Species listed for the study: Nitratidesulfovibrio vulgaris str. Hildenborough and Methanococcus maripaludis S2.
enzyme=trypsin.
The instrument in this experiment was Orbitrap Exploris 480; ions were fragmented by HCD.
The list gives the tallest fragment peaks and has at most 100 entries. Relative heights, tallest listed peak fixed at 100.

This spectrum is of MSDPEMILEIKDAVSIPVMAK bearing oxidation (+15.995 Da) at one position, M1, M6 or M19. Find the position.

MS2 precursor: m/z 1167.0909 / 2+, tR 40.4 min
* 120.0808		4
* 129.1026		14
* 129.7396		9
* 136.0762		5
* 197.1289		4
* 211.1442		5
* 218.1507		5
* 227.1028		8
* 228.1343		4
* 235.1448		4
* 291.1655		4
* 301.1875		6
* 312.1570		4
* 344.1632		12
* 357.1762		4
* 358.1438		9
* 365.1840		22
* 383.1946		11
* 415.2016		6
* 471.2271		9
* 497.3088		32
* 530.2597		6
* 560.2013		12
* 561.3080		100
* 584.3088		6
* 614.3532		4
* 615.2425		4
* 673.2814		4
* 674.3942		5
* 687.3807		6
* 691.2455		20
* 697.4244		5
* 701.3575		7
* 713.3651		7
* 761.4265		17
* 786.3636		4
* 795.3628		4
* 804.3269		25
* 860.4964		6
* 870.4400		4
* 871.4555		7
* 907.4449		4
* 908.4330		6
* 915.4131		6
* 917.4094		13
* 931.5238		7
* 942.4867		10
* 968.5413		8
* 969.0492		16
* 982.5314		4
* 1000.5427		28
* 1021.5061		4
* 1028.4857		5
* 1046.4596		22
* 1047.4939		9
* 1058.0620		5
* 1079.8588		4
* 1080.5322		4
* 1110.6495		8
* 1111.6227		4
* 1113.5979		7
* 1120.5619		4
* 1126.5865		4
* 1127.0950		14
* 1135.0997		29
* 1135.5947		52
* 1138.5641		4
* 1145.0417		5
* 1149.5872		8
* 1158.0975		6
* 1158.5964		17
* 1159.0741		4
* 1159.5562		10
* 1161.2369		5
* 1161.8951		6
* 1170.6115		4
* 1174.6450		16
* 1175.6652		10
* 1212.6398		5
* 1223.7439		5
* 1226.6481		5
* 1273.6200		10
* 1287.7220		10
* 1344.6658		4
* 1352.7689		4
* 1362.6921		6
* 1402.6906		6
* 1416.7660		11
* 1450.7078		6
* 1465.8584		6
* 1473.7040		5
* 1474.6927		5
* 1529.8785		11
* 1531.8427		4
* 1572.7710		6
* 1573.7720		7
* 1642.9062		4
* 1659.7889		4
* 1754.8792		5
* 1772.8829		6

MSDPEMILEIKDAVSIPVM(ox)AK, modified at M19. y3 at 365.1840, y5 at 561.3080 and b7 at 804.3269 can be explained by M19 but not by M6. Checked against y5 at 561.3080, b7 at 804.3269 and y18++ at 1000.5427: M19 fits, no fit for M1.

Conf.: 90%
Peak assignments: 218.1507 -> y2, 365.1840 -> y3, 561.3080 -> y5, 674.3942 -> y6, 761.4265 -> y7, 860.4964 -> y8, 931.5238 -> y9, 1174.6450 -> y11, 1287.7220 -> y12, 1416.7660 -> y13, 1529.8785 -> y14, 1000.5427 -> y18++, 1058.0620 -> y19++, 560.2013 -> b5, 691.2455 -> b6, 804.3269 -> b7, 917.4094 -> b8, 1046.4596 -> b9, 1159.5562 -> b10, 1473.7040 -> b13, 1572.7710 -> b14, 1659.7889 -> b15, 1772.8829 -> b16, 129.1026 -> y1-H2O, 301.1875 -> y3-CH4SO, 497.3088 -> y5-CH4SO, 697.4244 -> y7-CH4SO, 1110.6495 -> y11-CH4SO, 1223.7439 -> y12-CH4SO, 1465.8584 -> y14-CH4SO, 968.5413 -> y18-CH4SO++, 1754.8792 -> b16-H2O, 1135.0997 -> parent-CH4SO++, 1158.0975 -> parent-H2O++, 1158.5964 -> parent-NH3++, 197.1289 -> int(PV), 211.1442 -> int(IP), 227.1028 -> int(PE), 344.1632 -> int(PVM(ox)), 358.1438 -> int(PEM), 415.2016 -> int(PVM(ox)A), 471.2271 -> int(PEMI), 584.3088 -> int(PEMIL), 969.0492 -> y18-CH4SO++ M+1, 1135.5947 -> parent-CH4SO++ M+1, 1573.7720 -> b14 M+1